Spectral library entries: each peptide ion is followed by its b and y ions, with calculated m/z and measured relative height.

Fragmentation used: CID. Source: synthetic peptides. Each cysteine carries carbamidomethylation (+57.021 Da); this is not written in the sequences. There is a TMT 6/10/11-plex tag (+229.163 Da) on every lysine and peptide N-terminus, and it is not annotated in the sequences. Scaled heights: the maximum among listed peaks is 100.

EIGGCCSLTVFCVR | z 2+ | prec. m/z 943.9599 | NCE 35
359.213|65% (b1)
434.218|16% (y3)
447.747|1% (y7 2+)
472.297|34% (b2)
529.318|22% (b3)
571.278|1% (y9 2+)
581.286|32% (y4)
586.340|22% (b4)
651.294|4% (y10 2+)
680.355|21% (y5)
708.315|2% (y12 2+)
746.370|20% (b5)
764.857|7% (y13 2+)
781.403|34% (y6)
894.487|38% (y7)
906.401|35% (b6)
981.519|26% (y8)
993.433|24% (b7)
1106.517|32% (b8)
1141.549|31% (y9)
1207.565|38% (b9)
1301.580|14% (y10)
1306.633|37% (b10)
1358.601|28% (y11)
1415.623|100% (y12)
1453.702|28% (b11)
1528.707|69% (y13)
1613.732|9% (b12)
1712.801|18% (b13)

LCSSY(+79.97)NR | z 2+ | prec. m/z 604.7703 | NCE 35
175.119|22% (y1)
289.162|9% (y2)
310.115|2% (y4 2+)
343.254|69% (b1)
353.631|2% (y5 2+)
433.647|13% (y6 2+)
503.285|60% (b2)
532.192|41% (y3)
590.317|77% (b3)
619.224|24% (y4)
677.349|49% (b4)
706.256|60% (y5)
866.286|45% (y6)
920.379|48% (b5)
1034.422|100% (b6)

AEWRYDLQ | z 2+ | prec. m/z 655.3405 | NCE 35
301.207|3% (b1)
375.187|1% (y3)
386.719|4% (b4 2+)
430.250|13% (b2)
468.250|2% (b5 2+)
505.241|8% (y7 2+)
525.764|100% (b6 2+)
538.251|2% (y4)
582.306|18% (b7 2+)
616.329|6% (b3)
694.352|1% (y5)
880.431|12% (y6)
935.494|3% (b5)
1009.474|3% (y7)
1050.521|1% (b6)
1163.605|2% (b7)